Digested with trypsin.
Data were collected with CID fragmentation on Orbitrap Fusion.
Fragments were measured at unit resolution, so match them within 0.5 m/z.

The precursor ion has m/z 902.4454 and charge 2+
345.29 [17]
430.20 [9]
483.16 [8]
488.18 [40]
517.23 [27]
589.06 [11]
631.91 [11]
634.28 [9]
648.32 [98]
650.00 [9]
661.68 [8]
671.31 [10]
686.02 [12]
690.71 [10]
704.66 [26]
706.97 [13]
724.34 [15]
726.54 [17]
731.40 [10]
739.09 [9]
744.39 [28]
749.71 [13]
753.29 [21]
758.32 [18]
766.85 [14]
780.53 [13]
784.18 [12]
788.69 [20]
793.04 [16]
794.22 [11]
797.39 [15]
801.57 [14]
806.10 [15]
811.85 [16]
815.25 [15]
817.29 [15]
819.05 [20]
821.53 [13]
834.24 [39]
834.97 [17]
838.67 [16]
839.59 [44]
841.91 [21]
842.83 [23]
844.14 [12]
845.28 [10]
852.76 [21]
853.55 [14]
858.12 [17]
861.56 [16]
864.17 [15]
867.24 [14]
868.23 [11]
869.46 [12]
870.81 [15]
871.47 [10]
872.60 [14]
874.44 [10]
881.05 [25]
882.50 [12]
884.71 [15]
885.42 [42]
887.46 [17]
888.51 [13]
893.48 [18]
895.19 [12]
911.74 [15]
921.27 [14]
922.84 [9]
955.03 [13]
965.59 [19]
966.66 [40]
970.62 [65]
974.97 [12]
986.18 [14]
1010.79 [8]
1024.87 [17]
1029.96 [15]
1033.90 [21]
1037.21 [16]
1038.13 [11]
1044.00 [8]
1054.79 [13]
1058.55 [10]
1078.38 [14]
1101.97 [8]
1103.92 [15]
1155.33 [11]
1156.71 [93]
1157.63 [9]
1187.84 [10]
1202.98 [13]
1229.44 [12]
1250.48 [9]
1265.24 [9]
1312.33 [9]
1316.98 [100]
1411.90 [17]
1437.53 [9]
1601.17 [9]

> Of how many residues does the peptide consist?
13 amino acid residues.

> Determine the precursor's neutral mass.
Result 1802.876 Da; calc: (m/z − 1.00728) × 2.

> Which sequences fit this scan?
#1 [TMT6plex]-DPIGNIMWC[Carbamidomethyl]PMQL	near certain

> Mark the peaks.
345.29 -> b1+, 488.18 -> y4+, 648.32 -> y5+, 726.54 -> b5+, 821.53 -> b6-H2O+, 834.24 -> y6+, 839.59 -> b6+, 893.48 -> p-H2O++, 965.59 -> y7+, 970.62 -> b7+, 1078.38 -> y8+, 1156.71 -> b8+, 1157.63 -> b8+ isotope, 1316.98 -> b9+

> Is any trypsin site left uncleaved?
There are none.

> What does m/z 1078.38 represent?
That peak, m/z 1078.38, is y8+: the last 8 residues (IMWCPMQL), charge 1+.

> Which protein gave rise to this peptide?
Class I SAM-dependent methyltransferase (PAPYR_8574, A0ABQ8UD19), residues 119 to 131.

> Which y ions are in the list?
y4, y5, y6, y7 and y8.